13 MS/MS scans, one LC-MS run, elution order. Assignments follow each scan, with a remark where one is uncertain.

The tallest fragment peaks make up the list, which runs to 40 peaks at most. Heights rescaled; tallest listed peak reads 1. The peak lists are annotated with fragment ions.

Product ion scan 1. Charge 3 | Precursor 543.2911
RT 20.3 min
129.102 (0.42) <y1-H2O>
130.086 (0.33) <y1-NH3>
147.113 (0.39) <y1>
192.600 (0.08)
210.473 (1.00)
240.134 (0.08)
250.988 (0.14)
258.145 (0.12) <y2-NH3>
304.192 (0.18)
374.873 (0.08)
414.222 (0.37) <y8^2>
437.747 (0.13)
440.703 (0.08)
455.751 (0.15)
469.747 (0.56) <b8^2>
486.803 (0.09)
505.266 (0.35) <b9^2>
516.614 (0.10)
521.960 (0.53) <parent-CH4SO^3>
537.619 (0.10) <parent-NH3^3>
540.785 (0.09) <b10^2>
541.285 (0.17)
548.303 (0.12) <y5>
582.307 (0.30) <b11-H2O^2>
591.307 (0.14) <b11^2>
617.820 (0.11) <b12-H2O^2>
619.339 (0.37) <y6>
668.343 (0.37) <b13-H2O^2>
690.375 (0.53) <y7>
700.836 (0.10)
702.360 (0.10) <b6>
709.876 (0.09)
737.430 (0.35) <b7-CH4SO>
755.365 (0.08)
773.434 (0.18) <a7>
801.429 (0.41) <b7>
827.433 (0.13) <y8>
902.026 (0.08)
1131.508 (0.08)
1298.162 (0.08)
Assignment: (+26.02)-RGLM(+15.99)TTVHAATATQK
P(correct): 40%

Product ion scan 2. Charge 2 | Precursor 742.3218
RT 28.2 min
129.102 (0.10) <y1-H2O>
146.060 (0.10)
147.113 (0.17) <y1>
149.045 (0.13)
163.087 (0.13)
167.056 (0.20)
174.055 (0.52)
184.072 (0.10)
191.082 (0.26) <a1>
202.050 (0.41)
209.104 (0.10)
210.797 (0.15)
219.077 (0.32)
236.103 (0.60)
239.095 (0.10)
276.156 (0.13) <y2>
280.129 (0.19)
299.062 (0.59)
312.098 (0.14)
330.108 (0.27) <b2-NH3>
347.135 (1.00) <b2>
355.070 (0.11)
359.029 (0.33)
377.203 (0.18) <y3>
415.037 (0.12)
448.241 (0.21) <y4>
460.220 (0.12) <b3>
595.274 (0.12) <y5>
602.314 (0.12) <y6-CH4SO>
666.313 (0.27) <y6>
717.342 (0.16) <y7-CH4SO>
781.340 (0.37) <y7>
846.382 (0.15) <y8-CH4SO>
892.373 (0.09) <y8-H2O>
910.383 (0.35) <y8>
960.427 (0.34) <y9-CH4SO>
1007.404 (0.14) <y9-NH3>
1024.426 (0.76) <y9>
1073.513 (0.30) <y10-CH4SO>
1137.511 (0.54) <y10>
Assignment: W(+31.99)QLNEDAM(+15.99)ATEK
P(correct): 90%
Mods: dioxidation on W1 and oxidation on M8 | Precursor mass error: -0.4 ppm | Matched intensity: 59%

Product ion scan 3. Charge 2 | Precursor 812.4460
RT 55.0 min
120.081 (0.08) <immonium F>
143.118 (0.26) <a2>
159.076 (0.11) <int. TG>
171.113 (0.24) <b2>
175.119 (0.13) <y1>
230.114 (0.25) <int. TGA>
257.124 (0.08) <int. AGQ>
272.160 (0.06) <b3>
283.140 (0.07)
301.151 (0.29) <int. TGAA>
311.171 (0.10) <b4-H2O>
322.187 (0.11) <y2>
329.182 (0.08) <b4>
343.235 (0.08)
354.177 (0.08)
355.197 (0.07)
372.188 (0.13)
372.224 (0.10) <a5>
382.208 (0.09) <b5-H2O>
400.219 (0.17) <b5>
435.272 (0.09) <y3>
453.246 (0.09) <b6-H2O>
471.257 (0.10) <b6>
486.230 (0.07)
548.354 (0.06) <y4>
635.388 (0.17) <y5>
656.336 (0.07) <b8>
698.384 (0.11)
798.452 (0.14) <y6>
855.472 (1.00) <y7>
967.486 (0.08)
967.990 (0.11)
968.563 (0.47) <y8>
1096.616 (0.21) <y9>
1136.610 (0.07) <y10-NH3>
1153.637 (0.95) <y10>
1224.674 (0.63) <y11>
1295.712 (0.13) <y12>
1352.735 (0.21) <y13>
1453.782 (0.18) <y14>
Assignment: AVTGAAGQIGYSLLFR
P(correct): 99%
Mods: none | Precursor mass error: -0.4 ppm | Matched intensity: 89%

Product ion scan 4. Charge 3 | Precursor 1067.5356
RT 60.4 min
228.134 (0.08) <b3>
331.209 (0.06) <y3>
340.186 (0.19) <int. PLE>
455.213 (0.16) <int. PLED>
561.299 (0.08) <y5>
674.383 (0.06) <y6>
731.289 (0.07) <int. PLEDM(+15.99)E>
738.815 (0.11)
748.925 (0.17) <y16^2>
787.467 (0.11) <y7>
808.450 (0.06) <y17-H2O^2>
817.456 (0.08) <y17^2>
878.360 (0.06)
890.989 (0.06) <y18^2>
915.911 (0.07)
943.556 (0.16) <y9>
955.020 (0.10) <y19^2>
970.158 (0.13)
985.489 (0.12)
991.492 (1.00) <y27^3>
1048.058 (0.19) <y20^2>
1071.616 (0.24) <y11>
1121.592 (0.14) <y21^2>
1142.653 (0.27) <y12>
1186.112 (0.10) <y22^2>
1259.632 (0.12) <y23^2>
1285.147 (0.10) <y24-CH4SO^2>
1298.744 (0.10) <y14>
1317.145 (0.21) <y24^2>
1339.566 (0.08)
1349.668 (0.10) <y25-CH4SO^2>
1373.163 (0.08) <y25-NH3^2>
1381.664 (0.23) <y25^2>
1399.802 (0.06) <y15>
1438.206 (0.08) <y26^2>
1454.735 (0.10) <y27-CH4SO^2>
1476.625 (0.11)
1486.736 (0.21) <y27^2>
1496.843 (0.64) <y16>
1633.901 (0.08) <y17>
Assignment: AGVPLEDM(+15.99)EFWQFHPTGVAGAGVLITEGVR selected as M+1
P(correct): 99%
Mods: oxidation on M8 | Matched intensity: 89%

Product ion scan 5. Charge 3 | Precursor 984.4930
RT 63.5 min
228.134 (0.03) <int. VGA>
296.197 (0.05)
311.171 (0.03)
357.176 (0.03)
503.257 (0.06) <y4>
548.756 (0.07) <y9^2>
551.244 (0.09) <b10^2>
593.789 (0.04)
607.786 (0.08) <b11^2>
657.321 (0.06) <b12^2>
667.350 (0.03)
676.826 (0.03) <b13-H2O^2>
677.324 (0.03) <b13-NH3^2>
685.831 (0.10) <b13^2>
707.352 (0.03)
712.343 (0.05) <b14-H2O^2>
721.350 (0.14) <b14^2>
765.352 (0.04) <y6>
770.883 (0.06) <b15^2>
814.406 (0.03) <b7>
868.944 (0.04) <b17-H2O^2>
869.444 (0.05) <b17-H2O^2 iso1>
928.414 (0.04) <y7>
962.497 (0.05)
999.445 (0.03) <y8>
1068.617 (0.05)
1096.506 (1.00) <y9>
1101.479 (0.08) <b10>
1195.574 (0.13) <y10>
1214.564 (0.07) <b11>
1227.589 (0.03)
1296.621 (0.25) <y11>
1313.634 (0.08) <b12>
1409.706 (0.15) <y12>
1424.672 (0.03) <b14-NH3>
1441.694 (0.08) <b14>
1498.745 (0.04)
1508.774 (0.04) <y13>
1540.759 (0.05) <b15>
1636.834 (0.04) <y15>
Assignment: QRAEDTLGDDLVGAVITVPAYFDEAQR selected as M+2
P(correct): 99%
Mods: none | Matched intensity: 89%

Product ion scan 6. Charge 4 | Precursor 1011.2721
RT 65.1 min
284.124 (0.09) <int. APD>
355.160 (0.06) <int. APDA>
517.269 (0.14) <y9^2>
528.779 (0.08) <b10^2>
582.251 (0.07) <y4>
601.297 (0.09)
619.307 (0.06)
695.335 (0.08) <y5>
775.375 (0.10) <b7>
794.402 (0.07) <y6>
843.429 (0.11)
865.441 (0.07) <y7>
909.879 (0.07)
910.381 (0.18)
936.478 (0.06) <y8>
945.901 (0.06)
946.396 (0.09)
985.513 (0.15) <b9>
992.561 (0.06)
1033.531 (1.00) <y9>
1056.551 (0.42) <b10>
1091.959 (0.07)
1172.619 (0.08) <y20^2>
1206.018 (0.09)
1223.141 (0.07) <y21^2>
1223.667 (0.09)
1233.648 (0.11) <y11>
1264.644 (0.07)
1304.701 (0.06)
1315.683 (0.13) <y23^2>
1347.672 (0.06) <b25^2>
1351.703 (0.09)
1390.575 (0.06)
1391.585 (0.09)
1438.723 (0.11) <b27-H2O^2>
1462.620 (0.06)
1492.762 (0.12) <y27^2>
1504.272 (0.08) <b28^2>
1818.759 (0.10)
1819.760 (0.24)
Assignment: ALGRM(+15.99)ETPIAPDAAGQTGWNLLREELSLPAAVLYEDR selected as M+2
P(correct): 90%
Mods: oxidation on M5 | Matched intensity: 64%

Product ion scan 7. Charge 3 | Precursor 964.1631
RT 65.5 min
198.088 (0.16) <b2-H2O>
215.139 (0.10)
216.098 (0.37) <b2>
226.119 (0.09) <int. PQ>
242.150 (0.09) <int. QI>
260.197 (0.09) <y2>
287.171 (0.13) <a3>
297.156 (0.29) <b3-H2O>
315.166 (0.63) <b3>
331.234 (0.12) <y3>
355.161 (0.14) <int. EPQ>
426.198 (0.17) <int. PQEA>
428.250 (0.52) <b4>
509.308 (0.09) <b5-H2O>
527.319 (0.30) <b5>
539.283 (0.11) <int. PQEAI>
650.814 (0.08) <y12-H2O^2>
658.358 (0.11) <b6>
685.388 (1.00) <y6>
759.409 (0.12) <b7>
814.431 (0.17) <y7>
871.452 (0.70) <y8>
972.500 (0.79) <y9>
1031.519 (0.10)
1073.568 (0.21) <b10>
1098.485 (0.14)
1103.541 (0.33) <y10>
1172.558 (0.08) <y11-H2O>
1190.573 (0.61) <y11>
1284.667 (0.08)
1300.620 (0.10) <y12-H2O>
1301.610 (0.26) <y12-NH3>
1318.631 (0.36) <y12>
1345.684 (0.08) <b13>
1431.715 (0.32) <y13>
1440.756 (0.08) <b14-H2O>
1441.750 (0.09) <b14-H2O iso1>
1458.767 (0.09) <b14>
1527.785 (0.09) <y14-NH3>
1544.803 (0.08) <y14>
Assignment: NTVIVMTSNLGSQIIQSMTGEPQEAIK selected as M+1
P(correct): 99%
Mods: none | Matched intensity: 96%

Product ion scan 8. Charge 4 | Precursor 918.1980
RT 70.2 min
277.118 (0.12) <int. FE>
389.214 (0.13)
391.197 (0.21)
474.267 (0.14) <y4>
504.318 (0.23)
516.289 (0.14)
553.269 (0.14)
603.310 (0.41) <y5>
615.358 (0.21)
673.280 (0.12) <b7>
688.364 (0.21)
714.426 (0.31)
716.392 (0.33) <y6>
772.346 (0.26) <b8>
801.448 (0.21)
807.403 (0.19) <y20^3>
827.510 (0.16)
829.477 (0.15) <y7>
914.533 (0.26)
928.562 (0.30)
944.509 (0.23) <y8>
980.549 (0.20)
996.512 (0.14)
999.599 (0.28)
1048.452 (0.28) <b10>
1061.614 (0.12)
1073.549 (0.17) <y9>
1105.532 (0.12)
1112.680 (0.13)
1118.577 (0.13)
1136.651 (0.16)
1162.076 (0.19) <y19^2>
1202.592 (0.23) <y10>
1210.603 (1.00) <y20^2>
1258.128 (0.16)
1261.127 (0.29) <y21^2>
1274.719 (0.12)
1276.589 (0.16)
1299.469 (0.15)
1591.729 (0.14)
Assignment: TQGAEGEVFEVTPPSYRFDIEIEEDLIEEVAR selected as M+2
P(correct): 90%
Mods: none | Matched intensity: 48%

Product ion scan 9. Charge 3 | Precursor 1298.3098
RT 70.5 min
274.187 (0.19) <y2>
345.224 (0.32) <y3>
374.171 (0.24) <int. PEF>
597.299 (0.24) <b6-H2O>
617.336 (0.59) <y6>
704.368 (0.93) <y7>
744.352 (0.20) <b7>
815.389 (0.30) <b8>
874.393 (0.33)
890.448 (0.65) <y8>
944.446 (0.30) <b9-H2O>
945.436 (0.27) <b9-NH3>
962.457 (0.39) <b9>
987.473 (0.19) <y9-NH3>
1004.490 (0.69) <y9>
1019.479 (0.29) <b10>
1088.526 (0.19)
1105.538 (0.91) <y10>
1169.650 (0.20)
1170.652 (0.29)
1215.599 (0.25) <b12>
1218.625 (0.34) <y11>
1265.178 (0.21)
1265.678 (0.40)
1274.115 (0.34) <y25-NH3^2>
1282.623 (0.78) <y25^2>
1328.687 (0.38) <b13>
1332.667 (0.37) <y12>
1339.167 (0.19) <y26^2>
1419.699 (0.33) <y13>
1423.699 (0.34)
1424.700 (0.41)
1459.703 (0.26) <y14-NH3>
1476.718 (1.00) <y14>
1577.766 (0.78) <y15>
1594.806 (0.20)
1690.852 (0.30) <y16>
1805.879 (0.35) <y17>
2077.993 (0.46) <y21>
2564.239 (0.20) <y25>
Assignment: ASQNTIEAFGPVLPEFLGGSADLTGSNLTNWSGSQAVR selected as M+1
P(correct): 99%
Mods: none | Matched intensity: 83%

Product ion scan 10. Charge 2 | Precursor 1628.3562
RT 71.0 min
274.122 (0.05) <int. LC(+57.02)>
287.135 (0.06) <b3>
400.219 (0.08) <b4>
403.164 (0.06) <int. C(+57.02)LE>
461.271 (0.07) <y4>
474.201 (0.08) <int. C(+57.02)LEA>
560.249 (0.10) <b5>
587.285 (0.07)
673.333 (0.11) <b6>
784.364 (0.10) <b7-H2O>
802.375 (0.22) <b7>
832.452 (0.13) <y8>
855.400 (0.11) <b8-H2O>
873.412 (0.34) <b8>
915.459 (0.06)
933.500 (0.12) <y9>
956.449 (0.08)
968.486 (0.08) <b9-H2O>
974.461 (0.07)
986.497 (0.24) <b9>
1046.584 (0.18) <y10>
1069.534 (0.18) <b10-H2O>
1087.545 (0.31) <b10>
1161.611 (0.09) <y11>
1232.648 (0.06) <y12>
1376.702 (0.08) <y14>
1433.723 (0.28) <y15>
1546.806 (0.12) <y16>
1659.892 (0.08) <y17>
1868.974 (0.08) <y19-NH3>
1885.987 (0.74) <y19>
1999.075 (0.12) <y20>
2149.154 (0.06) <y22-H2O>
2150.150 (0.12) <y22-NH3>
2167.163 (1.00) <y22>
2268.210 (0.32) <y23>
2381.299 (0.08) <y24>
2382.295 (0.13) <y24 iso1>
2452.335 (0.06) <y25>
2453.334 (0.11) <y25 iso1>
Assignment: ASQLC(+57.02)LEALTPALPELLGGSADLTGSNLTNVK selected as M+2
P(correct): 99%
Mods: carbamidomethylation on C5 | Matched intensity: 96%

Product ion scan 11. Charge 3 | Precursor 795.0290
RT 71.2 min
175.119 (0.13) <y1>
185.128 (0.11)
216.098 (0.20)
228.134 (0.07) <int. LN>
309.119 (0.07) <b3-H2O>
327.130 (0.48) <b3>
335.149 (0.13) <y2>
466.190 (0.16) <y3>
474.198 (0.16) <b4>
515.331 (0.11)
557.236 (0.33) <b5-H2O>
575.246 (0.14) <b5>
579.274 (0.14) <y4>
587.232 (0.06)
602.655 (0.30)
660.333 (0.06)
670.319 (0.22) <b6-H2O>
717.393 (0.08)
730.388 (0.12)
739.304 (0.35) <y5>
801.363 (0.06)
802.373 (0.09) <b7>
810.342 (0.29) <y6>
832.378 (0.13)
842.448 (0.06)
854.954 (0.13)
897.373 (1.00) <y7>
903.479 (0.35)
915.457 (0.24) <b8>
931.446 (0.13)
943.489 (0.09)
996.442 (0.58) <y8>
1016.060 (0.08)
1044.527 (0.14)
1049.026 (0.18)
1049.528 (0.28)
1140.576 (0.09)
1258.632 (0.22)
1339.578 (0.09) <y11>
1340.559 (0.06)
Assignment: (+26.02)-DGQFTLNLEDDIVSAC(+57.02)LMC(+57.02)R
P(correct): 85%
Mods: an acetaldehyde adduct on the N-terminus, carbamidomethylation on C16 and carbamidomethylation on C19 | Precursor mass error: -0.1 ppm | Matched intensity: 61%

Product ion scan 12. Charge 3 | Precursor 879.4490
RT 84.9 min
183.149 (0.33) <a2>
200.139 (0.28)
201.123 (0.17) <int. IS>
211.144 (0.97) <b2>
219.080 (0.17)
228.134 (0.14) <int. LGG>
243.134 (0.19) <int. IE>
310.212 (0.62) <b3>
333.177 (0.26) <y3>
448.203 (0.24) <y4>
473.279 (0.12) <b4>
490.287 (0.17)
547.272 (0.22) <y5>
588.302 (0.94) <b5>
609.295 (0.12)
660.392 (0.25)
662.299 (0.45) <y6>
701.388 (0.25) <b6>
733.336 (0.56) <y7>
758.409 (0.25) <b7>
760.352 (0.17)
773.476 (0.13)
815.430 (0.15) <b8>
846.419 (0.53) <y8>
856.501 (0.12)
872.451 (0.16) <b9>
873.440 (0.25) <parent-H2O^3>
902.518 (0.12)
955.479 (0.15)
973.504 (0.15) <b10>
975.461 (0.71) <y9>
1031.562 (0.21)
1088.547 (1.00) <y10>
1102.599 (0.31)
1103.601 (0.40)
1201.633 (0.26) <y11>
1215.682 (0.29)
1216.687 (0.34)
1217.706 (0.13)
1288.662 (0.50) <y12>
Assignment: (+26.02)-IAVYDLGGGTFDISIIEIADVDGEK
P(correct): 90%
Mods: an acetaldehyde adduct on the N-terminus | Precursor mass error: -0.6 ppm | Matched intensity: 74%

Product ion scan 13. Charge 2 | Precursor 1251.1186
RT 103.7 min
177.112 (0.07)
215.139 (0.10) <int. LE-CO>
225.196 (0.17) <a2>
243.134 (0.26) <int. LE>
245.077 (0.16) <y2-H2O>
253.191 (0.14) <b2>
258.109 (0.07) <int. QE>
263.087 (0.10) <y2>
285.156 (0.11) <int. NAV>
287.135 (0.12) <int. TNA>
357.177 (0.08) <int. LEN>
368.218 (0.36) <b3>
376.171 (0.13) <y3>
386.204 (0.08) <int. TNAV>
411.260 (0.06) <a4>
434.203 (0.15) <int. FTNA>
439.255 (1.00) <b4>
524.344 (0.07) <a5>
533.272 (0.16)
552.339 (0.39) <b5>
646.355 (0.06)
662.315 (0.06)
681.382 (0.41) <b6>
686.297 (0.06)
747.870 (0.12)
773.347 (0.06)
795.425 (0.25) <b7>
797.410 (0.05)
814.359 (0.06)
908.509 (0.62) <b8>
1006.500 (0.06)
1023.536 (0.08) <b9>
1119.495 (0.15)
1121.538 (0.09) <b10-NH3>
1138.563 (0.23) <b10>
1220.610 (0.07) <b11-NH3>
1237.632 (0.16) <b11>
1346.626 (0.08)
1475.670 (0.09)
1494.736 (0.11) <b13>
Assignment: (+26.02)-LLDALENLDDVQEVFTNAVIED
P(correct): 90%
Mods: an acetaldehyde adduct on the N-terminus | Precursor mass error: +0.2 ppm | Matched intensity: 84%

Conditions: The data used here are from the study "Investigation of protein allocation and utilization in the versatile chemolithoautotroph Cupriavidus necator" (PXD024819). Species: Cupriavidus necator H16. The study asks how the chemolithoautotroph Cupriavidus necator H16 allocates its proteome across growth conditions. Cells were grown in chemostats limited by fructose, formate, succinate or ammonium, with the dilution (growth) rate raised stepwise from 0.05 to 0.25 per hour. Steady-state proteomes were quantified label-free and used to constrain a resource balance analysis model. Experimental condition: strain: H16 (DSM 428); genome: GCA_000009285.2; material: whole cells; setting: chemostat steady state; medium: minimal medium, ammonium limitation (fructose carbon source); dilution rate: 0.20 per hour. Proteins were subjected to digestion with trypsin. Instrument and fragmentation method: Q Exactive HF, HCD.